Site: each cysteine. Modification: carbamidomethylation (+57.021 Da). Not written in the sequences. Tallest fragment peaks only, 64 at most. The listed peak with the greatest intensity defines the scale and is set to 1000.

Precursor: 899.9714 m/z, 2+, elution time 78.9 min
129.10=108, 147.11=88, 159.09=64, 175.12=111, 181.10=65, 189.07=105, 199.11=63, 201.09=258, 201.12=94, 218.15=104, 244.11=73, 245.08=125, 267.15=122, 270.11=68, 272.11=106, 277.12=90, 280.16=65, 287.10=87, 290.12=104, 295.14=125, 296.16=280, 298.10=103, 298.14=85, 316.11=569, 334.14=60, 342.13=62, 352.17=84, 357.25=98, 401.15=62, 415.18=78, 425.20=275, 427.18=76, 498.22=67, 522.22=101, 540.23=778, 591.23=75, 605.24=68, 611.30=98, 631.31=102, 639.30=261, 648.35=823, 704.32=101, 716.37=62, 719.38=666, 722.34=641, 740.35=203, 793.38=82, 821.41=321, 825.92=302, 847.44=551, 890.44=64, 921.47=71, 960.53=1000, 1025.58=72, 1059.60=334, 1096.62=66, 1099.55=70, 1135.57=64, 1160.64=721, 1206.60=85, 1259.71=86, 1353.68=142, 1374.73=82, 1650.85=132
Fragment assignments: 175.12: y1+ | 648.35: y5+ | 719.38: y6+ | 847.44: y7+ | 960.53: y8+ | 1059.60: y9+ | 1160.64: y10+ | 1259.71: y11+ | 1374.73: y12+ | 296.16: b3+ | 425.20: b4+ | 540.23: b5+ | 639.30: b6+ | 740.35: b7+ | 631.31: y5-NH3+ | 522.22: b5-H2O+ | 722.34: b7-H2O+ | 821.41: b8-H2O+ | 611.30: a6+ | 201.09: int AE | 201.12: int VT | 245.08: int ED | 298.10: int AED-H2O | 316.11: int AED
Leading candidate: [-17.0265]-QIAEDVTVLQAPQFTR [99%]
Formula: C80H127N21O26
Cleavages seen: 10 of 15
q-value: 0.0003
Measured neutral mass: 1797.928 Da
Stretches of unproven order: Q1-A3, P12-T15

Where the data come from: The biological source of the sample is Psylliodes chrysocephalus. Recorded for this sample: material: whole body, adult females (pool of 4). Proteins were proteolysed with trypsin. Data were collected with HCD fragmentation on Q Exactive.